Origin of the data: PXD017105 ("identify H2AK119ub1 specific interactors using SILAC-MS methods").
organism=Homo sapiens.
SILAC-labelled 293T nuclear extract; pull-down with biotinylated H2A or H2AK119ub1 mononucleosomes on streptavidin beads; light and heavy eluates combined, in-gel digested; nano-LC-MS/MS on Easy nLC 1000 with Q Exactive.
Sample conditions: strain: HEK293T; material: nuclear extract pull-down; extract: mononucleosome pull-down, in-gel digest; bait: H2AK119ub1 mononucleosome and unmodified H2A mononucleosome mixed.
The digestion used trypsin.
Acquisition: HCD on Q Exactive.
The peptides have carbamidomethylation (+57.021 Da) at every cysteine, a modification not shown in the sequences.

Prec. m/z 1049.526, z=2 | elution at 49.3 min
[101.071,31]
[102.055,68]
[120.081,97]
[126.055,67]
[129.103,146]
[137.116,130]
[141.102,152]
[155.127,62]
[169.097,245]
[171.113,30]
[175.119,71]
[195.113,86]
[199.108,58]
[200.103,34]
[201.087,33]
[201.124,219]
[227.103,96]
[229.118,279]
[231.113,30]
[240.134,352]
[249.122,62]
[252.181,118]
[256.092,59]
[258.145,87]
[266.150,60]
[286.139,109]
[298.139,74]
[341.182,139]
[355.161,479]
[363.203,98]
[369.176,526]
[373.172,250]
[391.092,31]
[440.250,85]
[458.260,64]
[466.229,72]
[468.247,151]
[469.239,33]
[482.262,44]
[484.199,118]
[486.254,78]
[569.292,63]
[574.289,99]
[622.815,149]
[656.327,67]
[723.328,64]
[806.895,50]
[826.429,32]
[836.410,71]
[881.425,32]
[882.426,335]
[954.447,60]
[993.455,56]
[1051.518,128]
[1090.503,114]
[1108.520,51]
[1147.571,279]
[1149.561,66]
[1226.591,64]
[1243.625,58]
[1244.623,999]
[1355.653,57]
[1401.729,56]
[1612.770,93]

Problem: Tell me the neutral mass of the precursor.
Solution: The calculation (m/z − 1.00728) × 2 returns 2097.037 Da.

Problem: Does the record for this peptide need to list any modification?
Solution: Affirmative: a heavy SILAC label on K21.

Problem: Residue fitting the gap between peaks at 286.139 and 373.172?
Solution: The gap amounts to 87.033; the matching residue is serine (S) at residue mass 87.032.

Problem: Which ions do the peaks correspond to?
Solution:
E immonium	102.055
y1-H2O	137.116
int PA-CO	141.102
y1	155.127
int PA	169.097
int LG	171.113
int PP	195.113
int EP-CO	199.108
int AE	201.087
a2	201.124
int EP	227.103
b2	229.118
int PAA	240.134
a3	258.145
int PPA	266.150
b3	286.139
int AEP	298.139
b4-H2O	355.161
int PPPA	363.203
int PAAE	369.176
b4	373.172
a5	458.260
int PAAEP	466.229
b5-H2O	468.247
b5	486.254
y11^2+	574.289
y12^2+	622.815
y6	656.327
y16^2+	806.895
b9-H2O	836.410
y8	882.426
y11	1147.571
y12	1244.623
y13-H2O	1355.653

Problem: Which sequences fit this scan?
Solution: DLGSLPAAEPPPAPESGLEDK(+8) [99%]

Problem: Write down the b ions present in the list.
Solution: b2, b3, b4 and b5.